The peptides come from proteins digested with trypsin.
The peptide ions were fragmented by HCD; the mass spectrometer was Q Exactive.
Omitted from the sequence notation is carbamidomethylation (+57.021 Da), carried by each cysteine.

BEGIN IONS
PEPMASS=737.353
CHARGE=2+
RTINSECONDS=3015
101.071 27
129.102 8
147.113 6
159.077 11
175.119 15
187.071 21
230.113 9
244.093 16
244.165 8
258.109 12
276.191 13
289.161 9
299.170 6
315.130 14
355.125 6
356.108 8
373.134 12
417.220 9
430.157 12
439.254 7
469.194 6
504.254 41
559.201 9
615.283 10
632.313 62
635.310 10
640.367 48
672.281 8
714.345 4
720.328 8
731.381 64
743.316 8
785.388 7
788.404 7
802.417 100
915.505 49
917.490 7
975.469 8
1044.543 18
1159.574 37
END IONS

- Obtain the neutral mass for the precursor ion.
  1472.691 Da, i.e. (m/z − 1.00728) × 2.

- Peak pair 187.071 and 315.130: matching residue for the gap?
  The two peaks differ by 128.059; this matches glutamine (Q), residue mass 128.059.

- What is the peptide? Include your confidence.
  * GEQDQ(+0.98)LAVQSQNR | 0.99

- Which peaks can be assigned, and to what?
  175.119 (y1 +R); 289.161 (y2 +N); 417.220 (y3 +Q); 504.254 (y4 +S); 632.313 (y5 +Q); 731.381 (y6 +V); 802.417 (y7 +A); 915.505 (y8 +L); 1044.543 (y9 +Q(+0.98)); 1159.574 (y10 +D); 187.071 (b2 +GE); 315.130 (b3 +Q); 430.157 (b4 +D); 559.201 (b5 +Q(+0.98)); 672.281 (b6 +L); 743.316 (b7 +A); 615.283 (y5-NH3); 714.345 (y6-NH3); 785.388 (y7-NH3); 635.310 (y11-H2O++); 159.077 (a2); 230.113 (EQ-CO internal); 244.093 (QD internal); 258.109 (EQ internal); 299.170 (AVQ internal); 355.125 (EQD-H2O internal); 373.134 (EQD internal); 101.071 (immonium Q)

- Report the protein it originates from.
  Acetyl-CoA acetyltransferase 2 (ACAT2, A0A8V0XH76, Gallus gallus), residues 239 to 251; it is shared, with other genes numbering 1.